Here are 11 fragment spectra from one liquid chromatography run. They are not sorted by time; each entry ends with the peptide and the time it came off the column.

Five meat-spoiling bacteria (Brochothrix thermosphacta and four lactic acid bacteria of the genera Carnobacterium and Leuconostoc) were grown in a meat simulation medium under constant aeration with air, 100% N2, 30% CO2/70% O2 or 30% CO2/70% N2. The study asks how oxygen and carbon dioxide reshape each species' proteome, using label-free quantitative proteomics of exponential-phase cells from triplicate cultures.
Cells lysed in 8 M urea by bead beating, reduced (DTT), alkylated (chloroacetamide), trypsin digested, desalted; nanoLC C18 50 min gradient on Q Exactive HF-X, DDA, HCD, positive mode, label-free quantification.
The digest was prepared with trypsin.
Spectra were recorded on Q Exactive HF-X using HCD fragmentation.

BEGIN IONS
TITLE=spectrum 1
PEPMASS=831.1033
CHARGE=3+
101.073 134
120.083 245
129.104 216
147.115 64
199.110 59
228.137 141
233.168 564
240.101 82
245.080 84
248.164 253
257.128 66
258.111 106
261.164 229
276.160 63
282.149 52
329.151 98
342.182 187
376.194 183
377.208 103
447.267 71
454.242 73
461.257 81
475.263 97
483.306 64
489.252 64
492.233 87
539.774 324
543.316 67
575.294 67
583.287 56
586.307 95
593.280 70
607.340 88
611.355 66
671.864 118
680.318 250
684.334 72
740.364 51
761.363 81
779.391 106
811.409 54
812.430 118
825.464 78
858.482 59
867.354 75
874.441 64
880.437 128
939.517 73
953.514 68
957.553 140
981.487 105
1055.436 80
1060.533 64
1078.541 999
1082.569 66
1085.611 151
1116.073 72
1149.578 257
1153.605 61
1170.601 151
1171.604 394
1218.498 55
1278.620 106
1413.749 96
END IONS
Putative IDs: {"FIDVKPASVQQEAPTTVSTTDEK": "confident"}
Peak annotations:
| m/z | ion |
|---|---|
| 101.073 | imm(Q) |
| 120.083 | imm(F) |
| 129.104 | y1-H2O |
| 147.115 | y1 |
| 199.110 | internal PT |
| 233.168 | a2 |
| 240.101 | internal QE-H2O |
| 245.080 | internal DE |
| 257.128 | internal QQ |
| 258.111 | internal QE |
| 261.164 | b2 |
| 276.160 | y2 |
| 329.151 | internal QEA |
| 376.194 | b3 |
| 447.267 | a4 |
| 475.263 | b4 |
| 492.233 | y4 |
| 539.774 | y10 2+ |
| 543.316 | b10 2+ |
| 575.294 | y11 2+ |
| 593.280 | y5 |
| 607.340 | b11 2+ |
| 671.864 | b12 2+ |
| 680.318 | y6 |
| 779.391 | y7 |
| 858.482 | b8 |
| 880.437 | y8 |
| 957.553 | b9 |
| 981.487 | y9 |
| 1060.533 | y10-H2O |
| 1078.541 | y10 |
| 1085.611 | b10 |
| 1116.073 | y21 2+ |
| 1149.578 | y11 |
| 1278.620 | y12 |
| 1413.749 | b13 |
Looks chimeric with: LNNFPAQLSGGEQQR (2+, m/z 829.93): b2 228.137, b3 342.182, b4 489.252, b5 586.307, y7 761.363, y11 1170.601
Recorded at 41.9 min

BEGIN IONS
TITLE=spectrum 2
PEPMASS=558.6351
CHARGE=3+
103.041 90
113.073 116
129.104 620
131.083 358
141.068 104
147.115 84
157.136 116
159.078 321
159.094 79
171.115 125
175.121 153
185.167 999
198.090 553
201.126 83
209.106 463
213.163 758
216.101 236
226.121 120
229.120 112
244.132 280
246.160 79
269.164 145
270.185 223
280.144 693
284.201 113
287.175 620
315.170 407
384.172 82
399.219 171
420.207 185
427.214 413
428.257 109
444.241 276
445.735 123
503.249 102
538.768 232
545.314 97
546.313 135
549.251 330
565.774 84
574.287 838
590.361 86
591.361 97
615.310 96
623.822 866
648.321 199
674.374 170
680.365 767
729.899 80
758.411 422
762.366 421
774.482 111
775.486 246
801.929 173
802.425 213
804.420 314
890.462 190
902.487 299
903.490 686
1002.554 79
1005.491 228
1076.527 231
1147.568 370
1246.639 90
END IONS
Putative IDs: {"ASGVIVAADKNVEMNR": "confident"}
Peak annotations:
| m/z | ion |
|---|---|
| 131.083 | a2 |
| 141.068 | b2-H2O |
| 159.078 | b2 |
| 171.115 | internal VA |
| 175.121 | y1 |
| 185.167 | internal VI-CO |
| 198.090 | b3-H2O |
| 201.126 | internal VE-CO |
| 213.163 | internal VI |
| 216.101 | b3 |
| 229.120 | internal VE |
| 244.132 | internal DK |
| 270.185 | internal GVI |
| 284.201 | internal IVA |
| 287.175 | a4 |
| 315.170 | b4 |
| 420.207 | y3 |
| 428.257 | b5 |
| 445.735 | y7 2+ |
| 503.249 | y8 2+ |
| 538.768 | y9 2+ |
| 549.251 | y4 |
| 565.774 | y10-NH3 2+ |
| 574.287 | y10 2+ |
| 615.310 | y11-NH3 2+ |
| 623.822 | y11 2+ |
| 648.321 | y5 |
| 680.365 | y12 2+ |
| 729.899 | y13 2+ |
| 758.411 | y14 2+ |
| 762.366 | y6 |
| 801.929 | y15 2+ |
| 802.425 | y15 2+ iso1 |
| 890.462 | y7 |
| 1005.491 | y8 |
| 1076.527 | y9 |
| 1147.568 | y10 |
| 1246.639 | y11 |
Recorded at 37.2 min

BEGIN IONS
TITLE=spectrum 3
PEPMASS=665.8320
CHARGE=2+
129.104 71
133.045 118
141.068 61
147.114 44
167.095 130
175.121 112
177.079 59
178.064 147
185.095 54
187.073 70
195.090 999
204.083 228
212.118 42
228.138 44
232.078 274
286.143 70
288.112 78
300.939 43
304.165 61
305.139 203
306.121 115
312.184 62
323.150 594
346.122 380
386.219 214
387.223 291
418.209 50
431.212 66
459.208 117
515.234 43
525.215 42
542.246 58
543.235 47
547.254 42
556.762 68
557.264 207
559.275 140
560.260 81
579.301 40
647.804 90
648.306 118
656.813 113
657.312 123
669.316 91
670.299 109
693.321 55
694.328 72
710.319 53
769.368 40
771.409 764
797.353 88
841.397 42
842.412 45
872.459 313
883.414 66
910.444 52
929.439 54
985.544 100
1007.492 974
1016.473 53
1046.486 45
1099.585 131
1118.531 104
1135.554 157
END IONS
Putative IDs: {"C[+57.0215]ANLTPAQQAEK": "confident"}
Peak annotations:
| m/z | ion |
|---|---|
| 129.104 | y1-H2O |
| 133.045 | a1 |
| 147.114 | y1 |
| 204.083 | a2 |
| 232.078 | b2 |
| 346.122 | b3 |
| 431.212 | a4 |
| 459.208 | b4 |
| 542.246 | b5-H2O |
| 543.235 | b5-NH3 |
| 560.260 | b5 |
| 657.312 | b6 |
| 771.409 | y7 |
| 872.459 | y8 |
| 985.544 | y9 |
| 1099.585 | y10 |
Recorded at 27.8 min

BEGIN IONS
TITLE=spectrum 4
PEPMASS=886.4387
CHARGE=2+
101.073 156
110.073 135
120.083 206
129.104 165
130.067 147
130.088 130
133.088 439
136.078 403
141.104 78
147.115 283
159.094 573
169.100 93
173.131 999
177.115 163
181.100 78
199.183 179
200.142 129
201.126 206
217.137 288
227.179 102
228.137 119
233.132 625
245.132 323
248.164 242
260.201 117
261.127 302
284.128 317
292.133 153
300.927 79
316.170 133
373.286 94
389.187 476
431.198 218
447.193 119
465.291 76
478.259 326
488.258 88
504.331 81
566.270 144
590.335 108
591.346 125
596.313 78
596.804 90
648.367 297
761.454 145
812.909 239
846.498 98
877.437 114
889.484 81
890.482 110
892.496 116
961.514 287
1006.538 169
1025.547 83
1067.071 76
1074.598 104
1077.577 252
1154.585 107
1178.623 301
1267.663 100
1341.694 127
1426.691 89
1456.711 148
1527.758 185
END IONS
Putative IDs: {"FPADYTANMLGITETK": "fairly confident"}
Peak annotations:
| m/z | ion |
|---|---|
| 120.083 | imm(F) |
| 129.104 | y1-H2O |
| 130.088 | y1-NH3 |
| 136.078 | imm(Y) |
| 147.115 | y1 |
| 217.137 | a2 |
| 245.132 | b2 |
| 248.164 | y2 |
| 284.128 | internal PAD |
| 316.170 | b3 |
| 431.198 | b4 |
| 447.193 | internal PADY |
| 478.259 | y4 |
| 591.346 | y5 |
| 648.367 | y6 |
| 761.454 | y7 |
| 812.909 | y15 2+ |
| 877.437 | p-H2O 2+ |
| 892.496 | y8 |
| 1006.538 | y9 |
| 1077.577 | y10 |
| 1178.623 | y11 |
| 1341.694 | y12 |
| 1456.711 | y13 |
| 1527.758 | y14 |
Recorded at 54.7 min

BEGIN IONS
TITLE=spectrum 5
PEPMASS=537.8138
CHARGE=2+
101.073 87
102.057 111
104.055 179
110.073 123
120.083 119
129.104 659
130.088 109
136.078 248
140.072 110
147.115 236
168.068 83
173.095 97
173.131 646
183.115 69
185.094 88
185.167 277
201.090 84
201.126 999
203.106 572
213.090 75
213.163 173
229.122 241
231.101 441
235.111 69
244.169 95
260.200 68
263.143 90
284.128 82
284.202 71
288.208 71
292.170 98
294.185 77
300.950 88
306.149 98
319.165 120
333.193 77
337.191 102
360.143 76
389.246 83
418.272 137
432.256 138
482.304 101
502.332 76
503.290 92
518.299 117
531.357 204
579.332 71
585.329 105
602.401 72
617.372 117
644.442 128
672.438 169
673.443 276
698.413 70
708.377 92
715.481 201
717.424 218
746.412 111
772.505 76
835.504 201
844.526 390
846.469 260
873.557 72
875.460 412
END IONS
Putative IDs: {"TEEAILSALK": "confident"}
Peak annotations:
| m/z | ion |
|---|---|
| 102.057 | imm(E) |
| 129.104 | y1-H2O |
| 130.088 | y1-NH3 |
| 147.115 | y1 |
| 203.106 | a2 |
| 213.090 | b2-H2O |
| 231.101 | b2 |
| 260.200 | y2 |
| 360.143 | b3 |
| 418.272 | y4 |
| 531.357 | y5 |
| 644.442 | y6 |
| 715.481 | y7 |
| 844.526 | y8 |
Looks chimeric with: DLETLALGDK (2+, m/z 537.80): b2 229.122, y3 319.165, y5 503.290, y7 717.424, y8 846.469
Recorded at 49.9 min

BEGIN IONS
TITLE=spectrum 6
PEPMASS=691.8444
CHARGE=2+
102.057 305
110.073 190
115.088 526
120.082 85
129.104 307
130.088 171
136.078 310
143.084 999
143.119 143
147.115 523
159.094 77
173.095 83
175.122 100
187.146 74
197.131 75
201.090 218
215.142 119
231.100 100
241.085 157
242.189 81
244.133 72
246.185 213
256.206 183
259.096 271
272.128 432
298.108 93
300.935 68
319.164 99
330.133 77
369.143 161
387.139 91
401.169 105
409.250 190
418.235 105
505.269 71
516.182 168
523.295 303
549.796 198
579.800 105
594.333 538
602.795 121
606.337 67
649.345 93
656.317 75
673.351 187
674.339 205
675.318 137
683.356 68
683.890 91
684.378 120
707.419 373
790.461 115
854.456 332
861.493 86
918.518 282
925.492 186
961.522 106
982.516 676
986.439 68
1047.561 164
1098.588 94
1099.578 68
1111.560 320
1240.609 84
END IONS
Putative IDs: {"AAEEGAM[+15.9949]IANYVK": "confident"}
Peak annotations:
| m/z | ion |
|---|---|
| 102.057 | imm(E) |
| 115.088 | a2 |
| 129.104 | y1-H2O |
| 130.088 | y1-NH3 |
| 136.078 | imm(Y) |
| 143.084 | b2 |
| 147.115 | y1 |
| 173.095 | internal AE-CO |
| 201.090 | internal AE |
| 231.100 | internal EE-CO |
| 241.085 | internal EE-H2O |
| 244.133 | a3 |
| 246.185 | y2 |
| 259.096 | internal EE |
| 272.128 | b3 |
| 330.133 | internal AEE |
| 401.169 | b4 |
| 409.250 | y3 |
| 523.295 | y4 |
| 594.333 | y5 |
| 707.419 | y6 |
| 790.461 | y7-CH4SO |
| 854.456 | y7 |
| 861.493 | y8-CH4SO |
| 918.518 | y9-CH4SO |
| 925.492 | y8 |
| 982.516 | y9 |
| 1047.561 | y10-CH4SO |
| 1111.560 | y10 |
| 1240.609 | y11 |
Recorded at 41.1 min

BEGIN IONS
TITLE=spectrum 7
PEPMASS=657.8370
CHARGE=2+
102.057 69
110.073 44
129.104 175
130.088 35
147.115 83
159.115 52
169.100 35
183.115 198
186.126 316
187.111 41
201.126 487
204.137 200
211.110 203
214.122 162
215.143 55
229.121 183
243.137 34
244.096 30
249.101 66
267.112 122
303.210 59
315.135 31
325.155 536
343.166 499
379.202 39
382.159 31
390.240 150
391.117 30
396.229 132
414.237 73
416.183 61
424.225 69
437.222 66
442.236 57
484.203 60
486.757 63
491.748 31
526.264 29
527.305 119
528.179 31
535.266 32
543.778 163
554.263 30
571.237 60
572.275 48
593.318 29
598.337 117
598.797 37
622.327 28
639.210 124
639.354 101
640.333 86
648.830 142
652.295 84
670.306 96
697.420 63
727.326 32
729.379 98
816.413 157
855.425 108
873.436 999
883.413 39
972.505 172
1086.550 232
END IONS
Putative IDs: {"EVNVGSMAHSVGK": "confident"}
Peak annotations:
| m/z | ion |
|---|---|
| 102.057 | a1 |
| 110.073 | imm(H) |
| 129.104 | y1-H2O |
| 130.088 | y1-NH3 |
| 147.115 | y1 |
| 186.126 | y2-H2O |
| 187.111 | y2-NH3 |
| 201.126 | a2 |
| 204.137 | y2 |
| 211.110 | b2-H2O |
| 214.122 | internal VN |
| 229.121 | b2 |
| 303.210 | y3 |
| 325.155 | b3-H2O |
| 343.166 | b3 |
| 390.240 | y4 |
| 414.237 | a4 |
| 424.225 | b4-H2O |
| 437.222 | y9 2+ |
| 442.236 | b4 |
| 486.757 | y10 2+ |
| 527.305 | y5 |
| 535.266 | y11-NH3 2+ |
| 543.778 | y11 2+ |
| 593.318 | y12 2+ |
| 598.337 | y6 |
| 648.830 | p-H2O 2+ |
| 729.379 | y7 |
| 816.413 | y8 |
| 855.425 | y9-H2O |
| 873.436 | y9 |
| 972.505 | y10 |
| 1086.550 | y11 |
Recorded at 35.4 min

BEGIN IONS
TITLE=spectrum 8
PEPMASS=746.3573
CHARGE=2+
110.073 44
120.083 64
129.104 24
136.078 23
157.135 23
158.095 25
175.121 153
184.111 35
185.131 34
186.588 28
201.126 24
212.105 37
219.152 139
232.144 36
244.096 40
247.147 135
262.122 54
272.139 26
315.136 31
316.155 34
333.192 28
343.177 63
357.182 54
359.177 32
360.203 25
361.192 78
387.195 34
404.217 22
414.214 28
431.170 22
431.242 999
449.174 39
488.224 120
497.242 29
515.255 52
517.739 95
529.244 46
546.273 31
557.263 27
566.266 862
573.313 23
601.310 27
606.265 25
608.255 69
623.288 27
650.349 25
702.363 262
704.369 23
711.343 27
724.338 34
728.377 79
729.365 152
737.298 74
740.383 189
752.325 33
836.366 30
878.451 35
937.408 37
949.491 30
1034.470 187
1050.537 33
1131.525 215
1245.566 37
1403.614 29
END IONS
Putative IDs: {"VFNPPTVEGTC[+57.0215]DR": "confident"}
Peak annotations:
| m/z | ion |
|---|---|
| 120.083 | imm(F) |
| 158.095 | y1-NH3 |
| 175.121 | y1 |
| 184.111 | internal NP-CO |
| 201.126 | internal TV |
| 212.105 | internal NP |
| 219.152 | a2 |
| 247.147 | b2 |
| 262.122 | internal FN |
| 272.139 | y2-H2O |
| 343.177 | b3-H2O |
| 359.177 | internal FNP |
| 361.192 | b3 |
| 387.195 | internal TVEG |
| 517.739 | y9 2+ |
| 557.263 | y10-H2O 2+ |
| 566.266 | y10 2+ |
| 608.255 | y5 |
| 623.288 | y11 2+ |
| 737.298 | y6 |
| 836.366 | y7 |
| 937.408 | y8 |
| 1034.470 | y9 |
| 1131.525 | y10 |
| 1245.566 | y11 |
Recorded at 39.6 min

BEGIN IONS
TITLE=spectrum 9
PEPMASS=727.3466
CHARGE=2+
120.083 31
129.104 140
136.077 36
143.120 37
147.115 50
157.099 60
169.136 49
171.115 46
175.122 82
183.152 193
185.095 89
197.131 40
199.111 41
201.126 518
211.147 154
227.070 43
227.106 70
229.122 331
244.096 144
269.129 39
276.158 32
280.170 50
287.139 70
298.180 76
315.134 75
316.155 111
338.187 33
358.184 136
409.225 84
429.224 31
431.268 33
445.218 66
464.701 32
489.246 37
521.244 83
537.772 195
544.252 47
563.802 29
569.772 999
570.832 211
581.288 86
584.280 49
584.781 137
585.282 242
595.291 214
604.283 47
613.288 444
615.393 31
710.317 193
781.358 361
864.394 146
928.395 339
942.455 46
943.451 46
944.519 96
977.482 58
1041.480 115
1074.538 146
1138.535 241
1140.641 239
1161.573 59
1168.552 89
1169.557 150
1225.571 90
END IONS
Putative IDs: {"DISPLM[+15.9949]ADGEAYR": "confident"}
Peak annotations:
| m/z | ion |
|---|---|
| 136.077 | imm(Y) |
| 157.099 | internal SP-CO |
| 175.122 | y1 |
| 183.152 | internal PL-CO |
| 185.095 | internal SP |
| 201.126 | a2 |
| 211.147 | internal PL |
| 229.122 | b2 |
| 244.096 | internal ADG |
| 280.170 | internal ISP-H2O |
| 298.180 | internal ISP |
| 316.155 | b3 |
| 338.187 | y2 |
| 358.184 | internal PLM[+15.9949] |
| 409.225 | y3 |
| 429.224 | internal PLM[+15.9949]A |
| 445.218 | internal SPLM[+15.9949] |
| 464.701 | y8 2+ |
| 489.246 | y9-CH4SO 2+ |
| 521.244 | y9 2+ |
| 537.772 | y10-CH4SO 2+ |
| 544.252 | internal PLM[+15.9949]AD |
| 569.772 | y10 2+ |
| 581.288 | y11-CH4SO 2+ |
| 595.291 | y5 |
| 604.283 | y11-H2O 2+ |
| 613.288 | y11 2+ |
| 710.317 | y6 |
| 781.358 | y7 |
| 864.394 | y8-CH4SO |
| 928.395 | y8 |
| 977.482 | y9-CH4SO |
| 1041.480 | y9 |
| 1074.538 | y10-CH4SO |
| 1138.535 | y10 |
| 1161.573 | y11-CH4SO |
| 1225.571 | y11 |
Recorded at 43.5 min

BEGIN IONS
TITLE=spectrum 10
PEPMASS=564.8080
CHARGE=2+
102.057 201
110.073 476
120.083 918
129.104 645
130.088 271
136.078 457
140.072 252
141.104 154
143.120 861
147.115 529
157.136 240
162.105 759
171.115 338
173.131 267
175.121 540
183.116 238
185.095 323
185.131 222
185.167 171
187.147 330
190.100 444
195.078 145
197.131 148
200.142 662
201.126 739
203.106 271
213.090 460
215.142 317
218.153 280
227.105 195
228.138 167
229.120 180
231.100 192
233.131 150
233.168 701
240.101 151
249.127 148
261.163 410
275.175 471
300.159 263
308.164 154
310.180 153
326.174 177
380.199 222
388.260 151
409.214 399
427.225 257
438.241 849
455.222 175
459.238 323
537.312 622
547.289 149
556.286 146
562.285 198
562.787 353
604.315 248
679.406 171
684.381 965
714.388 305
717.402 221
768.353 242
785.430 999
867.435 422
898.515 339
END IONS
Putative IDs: {"ETLTFVYGAK": "confident"}
Peak annotations:
| m/z | ion |
|---|---|
| 102.057 | a1 |
| 120.083 | imm(F) |
| 129.104 | y1-H2O |
| 130.088 | y1-NH3 |
| 136.078 | imm(Y) |
| 147.115 | y1 |
| 200.142 | y2-H2O |
| 201.126 | y2-NH3 |
| 203.106 | a2 |
| 213.090 | b2-H2O |
| 218.153 | y2 |
| 231.100 | b2 |
| 275.175 | y3 |
| 326.174 | b3-H2O |
| 427.225 | b4-H2O |
| 438.241 | y4 |
| 537.312 | y5 |
| 684.381 | y6 |
| 785.430 | y7 |
| 898.515 | y8 |
Recorded at 46.9 min

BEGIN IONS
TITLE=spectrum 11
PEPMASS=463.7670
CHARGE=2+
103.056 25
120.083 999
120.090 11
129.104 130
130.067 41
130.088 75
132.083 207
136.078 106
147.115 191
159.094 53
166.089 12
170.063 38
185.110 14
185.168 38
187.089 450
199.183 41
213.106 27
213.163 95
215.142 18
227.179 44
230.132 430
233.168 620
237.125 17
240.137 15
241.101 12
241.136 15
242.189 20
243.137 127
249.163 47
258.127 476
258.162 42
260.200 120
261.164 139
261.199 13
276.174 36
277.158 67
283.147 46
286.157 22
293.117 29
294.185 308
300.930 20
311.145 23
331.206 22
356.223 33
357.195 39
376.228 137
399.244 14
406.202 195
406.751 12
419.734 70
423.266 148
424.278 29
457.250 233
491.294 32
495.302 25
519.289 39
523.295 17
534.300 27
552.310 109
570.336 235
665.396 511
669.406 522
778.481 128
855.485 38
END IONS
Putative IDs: {"AWVLYFK": "confident"}
Peak annotations:
| m/z | ion |
|---|---|
| 120.083 | imm(F) |
| 129.104 | y1-H2O |
| 130.088 | y1-NH3 |
| 136.078 | imm(Y) |
| 147.115 | y1 |
| 159.094 | imm(W) |
| 185.168 | internal VL-CO |
| 213.163 | internal VL |
| 230.132 | a2 |
| 258.127 | b2 |
| 258.162 | internal WV-CO |
| 276.174 | y2-H2O |
| 277.158 | y2-NH3 |
| 283.147 | internal YF-CO |
| 286.157 | internal WV |
| 294.185 | y2 |
| 311.145 | internal YF |
| 357.195 | b3 |
| 376.228 | internal VLY |
| 399.244 | internal WVL |
| 419.734 | y6-NH3 2+ |
| 457.250 | y3 |
| 523.295 | internal VLYF |
| 570.336 | y4 |
| 669.406 | y5 |
| 855.485 | y6 |
Looks chimeric with: FLLEYLK (2+, m/z 463.28): y2 260.200, b2 261.164, y3 423.266, y4 552.310, y5 665.396, y6 778.481
Recorded at 56.0 min